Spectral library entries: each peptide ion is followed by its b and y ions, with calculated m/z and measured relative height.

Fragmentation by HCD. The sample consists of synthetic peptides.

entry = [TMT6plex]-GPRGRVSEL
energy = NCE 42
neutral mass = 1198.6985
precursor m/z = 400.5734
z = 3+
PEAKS
> 132.102  58 <y1>
> 270.676  25 <b3 2+>
> 287.192  100 <b1>
> 299.187  12 <b4 2+>
> 377.238  8 <b5 2+>
> 426.772  8 <b6 2+>
> 470.288  8 <b7 2+>
> 597.367  17 <b4>
> 660.367  17 <y6>

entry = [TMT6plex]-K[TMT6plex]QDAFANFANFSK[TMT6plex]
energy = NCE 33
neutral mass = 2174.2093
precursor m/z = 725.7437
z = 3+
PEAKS
> 294.218  2 <b1 2+>
> 358.247  3 <b2 2+>
> 376.276  17 <y1>
> 415.760  68 <b3 2+>
> 451.279  20 <b4 2+>
> 463.308  40 <y2>
> 524.813  32 <b5 2+>
> 560.332  35 <b6 2+>
> 587.428  3 <b1>
> 610.376  26 <y3>
> 617.353  86 <b7 2+>
> 690.887  45 <b8 2+>
> 724.419  41 <y4>
> 726.406  100 <b9 2+>
> 783.427  18 <b10 2+>
> 795.456  28 <y5>
> 830.514  5 <b3>
> 856.962  4 <b11 2+>
> 901.551  3 <b4>
> 942.525  8 <y6>
> 1048.619  3 <b5>
> 1056.568  6 <y7>
> 1119.656  4 <b6>
> 1127.605  4 <y8>
> 1233.699  4 <b7>
> 1345.710  4 <y10>

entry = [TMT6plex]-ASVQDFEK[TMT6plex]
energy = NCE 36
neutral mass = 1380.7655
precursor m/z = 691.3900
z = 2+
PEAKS
> 301.207  49 <b1>
> 376.276  60 <y1>
> 388.239  52 <b2>
> 487.308  38 <b3>
> 505.318  23 <y2>
> 615.366  26 <b4>
> 652.387  96 <y3>
> 730.393  100 <b5>
> 767.414  30 <y4>
> 877.462  20 <b6>
> 895.472  30 <y5>
> 994.541  13 <y6>
> 1006.504  25 <b7>
> 1081.573  30 <y7>

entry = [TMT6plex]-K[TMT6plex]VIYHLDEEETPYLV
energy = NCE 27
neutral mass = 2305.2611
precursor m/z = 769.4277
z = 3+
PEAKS
> 231.170  28 <y2>
> 491.286  33 <y4>
> 550.355  11 <b5 2+>
> 606.897  17 <b6 2+>
> 664.411  22 <b7 2+>
> 728.932  17 <b8 2+>
> 793.453  28 <b9 2+>
> 857.974  56 <b10 2+>
> 908.498  100 <b11 2+>
> 957.025  11 <b12 2+>
> 1038.556  39 <b13 2+>

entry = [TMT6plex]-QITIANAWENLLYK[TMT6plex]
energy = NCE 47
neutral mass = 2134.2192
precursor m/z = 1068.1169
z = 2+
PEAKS
> 358.229  100 <b1>
> 376.276  24 <y1>
> 471.313  40 <b2>
> 539.339  19 <y2>
> 572.361  49 <b3>
> 652.423  8 <y3>
> 685.445  18 <b4>
> 756.482  16 <b5>
> 765.507  2 <y4>
> 870.525  13 <b6>
> 879.550  1 <y5>
> 941.562  10 <b7>

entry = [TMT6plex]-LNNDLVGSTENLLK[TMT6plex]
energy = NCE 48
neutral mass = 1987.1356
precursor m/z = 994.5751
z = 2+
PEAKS
> 343.254  35 <b1>
> 376.276  38 <y1>
> 457.297  21 <b2>
> 489.360  16 <y2>
> 571.340  12 <b3>
> 602.444  4 <y3>
> 686.367  100 <b4>
> 716.487  3 <y4>
> 799.451  21 <b5>
> 898.520  6 <b6>
> 955.541  3 <b7>
> 1042.573  2 <b8>

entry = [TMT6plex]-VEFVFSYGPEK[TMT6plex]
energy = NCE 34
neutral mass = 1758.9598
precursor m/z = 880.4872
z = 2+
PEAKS
> 329.239  63 <b1>
> 376.276  74 <y1>
> 458.281  87 <b2>
> 505.318  4 <y2>
> 602.371  55 <y3>
> 605.350  79 <b3>
> 659.393  100 <y4>
> 704.418  88 <b4>
> 822.456  48 <y5>
> 851.486  57 <b5>
> 909.488  70 <y6>
> 938.518  41 <b6>
> 1056.556  66 <y7>
> 1101.582  18 <b7>
> 1155.625  25 <y8>
> 1158.603  24 <b8>
> 1302.693  25 <y9>
> 1384.699  11 <b10>
> 1431.736  24 <y10>